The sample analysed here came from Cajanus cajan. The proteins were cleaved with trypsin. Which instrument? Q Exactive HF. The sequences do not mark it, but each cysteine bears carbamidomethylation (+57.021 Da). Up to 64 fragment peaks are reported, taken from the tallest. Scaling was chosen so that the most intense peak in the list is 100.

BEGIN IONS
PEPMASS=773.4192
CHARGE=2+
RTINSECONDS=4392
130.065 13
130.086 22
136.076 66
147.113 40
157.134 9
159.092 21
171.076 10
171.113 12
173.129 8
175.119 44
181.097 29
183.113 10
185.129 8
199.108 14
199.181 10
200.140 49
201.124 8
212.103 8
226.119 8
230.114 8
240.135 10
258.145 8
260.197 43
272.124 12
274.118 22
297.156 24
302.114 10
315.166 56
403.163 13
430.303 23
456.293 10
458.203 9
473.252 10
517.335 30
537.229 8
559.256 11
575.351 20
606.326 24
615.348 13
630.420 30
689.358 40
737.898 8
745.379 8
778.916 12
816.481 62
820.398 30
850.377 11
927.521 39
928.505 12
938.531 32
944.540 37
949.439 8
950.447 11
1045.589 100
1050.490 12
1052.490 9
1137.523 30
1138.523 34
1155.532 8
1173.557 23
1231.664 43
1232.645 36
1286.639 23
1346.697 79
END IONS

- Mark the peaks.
  y1 +K = 147.113, y2 +L = 260.197, y4 +GI = 430.303, y5 +S = 517.335, y6 +L = 630.420, y8 +GE = 816.481, y9 +Q = 944.540, y10 +T = 1045.589, y11 +W = 1231.664, y12 +D = 1346.697, y13²⁺ +K = 737.898, b2 +AK = 200.140, b3 +D = 315.166, b11 = 1173.557, b12 +I = 1286.639, y1-NH3 = 130.086, y9-NH3 = 927.521, b2-NH3 = 183.113, b3-H2O = 297.156, GI internal = 171.113, LS-CO internal = 173.129, LS internal = 201.124, TQ-H2O internal = 212.103, TQ internal = 230.114, LSG-H2O internal = 240.135, LSG internal = 258.145, DW-CO internal = 274.118, DW internal = 302.114, DWT internal = 403.163, Imm-W = 159.092

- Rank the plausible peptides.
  {"AKDWTQGELSGILK": "confident"}

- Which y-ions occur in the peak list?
  y1, y2, y4, y5, y6, y8, y9, y10, y11, y12 and y13.

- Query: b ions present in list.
  b2, b3, b11 and b12.